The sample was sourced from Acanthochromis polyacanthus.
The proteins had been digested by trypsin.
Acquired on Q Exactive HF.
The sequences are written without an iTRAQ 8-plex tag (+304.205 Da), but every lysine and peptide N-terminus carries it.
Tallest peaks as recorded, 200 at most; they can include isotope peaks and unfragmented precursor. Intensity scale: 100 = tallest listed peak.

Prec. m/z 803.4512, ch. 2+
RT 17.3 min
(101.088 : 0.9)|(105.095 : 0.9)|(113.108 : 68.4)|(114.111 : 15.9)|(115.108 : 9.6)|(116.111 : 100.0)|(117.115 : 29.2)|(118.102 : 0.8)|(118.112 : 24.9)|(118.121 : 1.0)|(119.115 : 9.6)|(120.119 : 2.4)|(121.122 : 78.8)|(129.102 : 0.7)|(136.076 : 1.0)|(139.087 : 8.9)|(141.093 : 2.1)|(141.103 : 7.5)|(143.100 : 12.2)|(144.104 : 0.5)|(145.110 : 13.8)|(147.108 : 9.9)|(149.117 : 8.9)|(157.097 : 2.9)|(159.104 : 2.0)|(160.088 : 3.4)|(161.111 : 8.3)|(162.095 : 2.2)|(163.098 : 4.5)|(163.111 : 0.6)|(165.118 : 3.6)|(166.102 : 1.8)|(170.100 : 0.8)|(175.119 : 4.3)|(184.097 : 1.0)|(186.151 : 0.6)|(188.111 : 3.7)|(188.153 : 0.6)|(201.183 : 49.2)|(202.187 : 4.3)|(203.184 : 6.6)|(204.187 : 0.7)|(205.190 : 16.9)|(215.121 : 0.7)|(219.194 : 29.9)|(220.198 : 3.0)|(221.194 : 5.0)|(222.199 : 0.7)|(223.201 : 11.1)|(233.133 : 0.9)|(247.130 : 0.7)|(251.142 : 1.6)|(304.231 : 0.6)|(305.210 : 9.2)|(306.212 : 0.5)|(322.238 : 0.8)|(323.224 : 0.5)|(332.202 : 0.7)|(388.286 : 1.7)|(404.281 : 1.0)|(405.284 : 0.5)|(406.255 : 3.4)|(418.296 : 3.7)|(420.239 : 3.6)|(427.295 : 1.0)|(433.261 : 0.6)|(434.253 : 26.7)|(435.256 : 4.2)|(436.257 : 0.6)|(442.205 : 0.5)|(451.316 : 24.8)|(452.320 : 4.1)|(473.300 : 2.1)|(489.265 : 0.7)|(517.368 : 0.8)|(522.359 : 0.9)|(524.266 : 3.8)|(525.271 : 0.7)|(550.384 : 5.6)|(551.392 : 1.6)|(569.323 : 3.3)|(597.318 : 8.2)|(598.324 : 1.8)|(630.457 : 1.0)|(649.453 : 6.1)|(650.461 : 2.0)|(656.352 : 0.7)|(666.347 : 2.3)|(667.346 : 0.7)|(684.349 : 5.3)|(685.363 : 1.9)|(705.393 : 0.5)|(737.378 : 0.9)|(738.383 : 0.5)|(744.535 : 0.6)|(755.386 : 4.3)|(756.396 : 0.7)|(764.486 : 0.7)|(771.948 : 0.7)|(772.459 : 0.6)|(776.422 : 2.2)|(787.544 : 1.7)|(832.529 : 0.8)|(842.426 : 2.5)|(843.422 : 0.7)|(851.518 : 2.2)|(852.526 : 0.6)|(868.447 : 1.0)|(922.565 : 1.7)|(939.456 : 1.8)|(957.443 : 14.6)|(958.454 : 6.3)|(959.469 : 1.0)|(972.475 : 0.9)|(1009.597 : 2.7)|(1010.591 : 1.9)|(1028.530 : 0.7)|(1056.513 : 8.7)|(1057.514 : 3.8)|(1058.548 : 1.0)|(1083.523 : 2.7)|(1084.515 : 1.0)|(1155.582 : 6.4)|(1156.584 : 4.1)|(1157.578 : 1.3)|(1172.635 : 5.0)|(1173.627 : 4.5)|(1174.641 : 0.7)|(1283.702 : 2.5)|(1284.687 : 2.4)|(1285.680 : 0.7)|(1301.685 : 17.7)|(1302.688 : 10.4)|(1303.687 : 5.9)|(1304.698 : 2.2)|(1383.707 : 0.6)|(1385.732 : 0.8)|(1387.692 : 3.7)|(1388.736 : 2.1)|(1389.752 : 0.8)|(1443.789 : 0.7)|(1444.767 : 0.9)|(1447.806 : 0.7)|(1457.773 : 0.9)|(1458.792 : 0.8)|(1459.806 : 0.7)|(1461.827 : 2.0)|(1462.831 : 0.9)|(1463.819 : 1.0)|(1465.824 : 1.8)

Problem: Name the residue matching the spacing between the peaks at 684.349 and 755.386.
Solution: Taking the difference yields 71.037, in agreement with alanine (A), residue mass 71.037.

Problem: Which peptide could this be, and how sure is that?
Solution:
* EYSASDVVK, probability 0.99

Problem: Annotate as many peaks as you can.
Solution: 451.316: y1+; 550.384: y2+; 649.453: y3+; 764.486: y4+; 851.518: y5+; 1172.635: y8+; 434.253: b1+; 597.318: b2+; 684.349: b3+; 755.386: b4+; 842.426: b5+; 957.443: b6+; 1056.513: b7+; 1155.582: b8+; 666.347: b3-H2O+; 737.378: b4-H2O+; 406.255: a1+; 569.323: a2+; 656.352: a3+; 136.076: imm(Y); 305.210: tag ion; 113.108: reporter ion; 114.111: reporter ion; 115.108: reporter ion; 116.111: reporter ion; 117.115: reporter ion; 118.102: reporter ion; 118.112: reporter ion; 118.121: reporter ion; 119.115: reporter ion; 120.119: reporter ion; 121.122: reporter ion; 306.212: tag ion iso1; 435.256: b1+ iso1; 436.257: b1+ iso2; 452.320: y1+ iso1; 551.392: y2+ iso1; 598.324: b2+ iso1; 650.461: y3+ iso1; 667.346: b3-H2O+ iso1; 738.383: b4-H2O+ iso1; 756.396: b4+ iso1; 843.422: b5+ iso1; 852.526: y5+ iso1; 958.454: b6+ iso1; 1057.514: b7+ iso1; 1156.584: b8+ iso1; 1157.578: b8+ iso2

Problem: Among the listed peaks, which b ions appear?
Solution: b1, b2, b3, b4, b5, b6, b7 and b8.

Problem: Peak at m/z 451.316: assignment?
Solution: The peak at m/z 451.316 is assigned to y1+, which represents the last residue (K), charge 1+.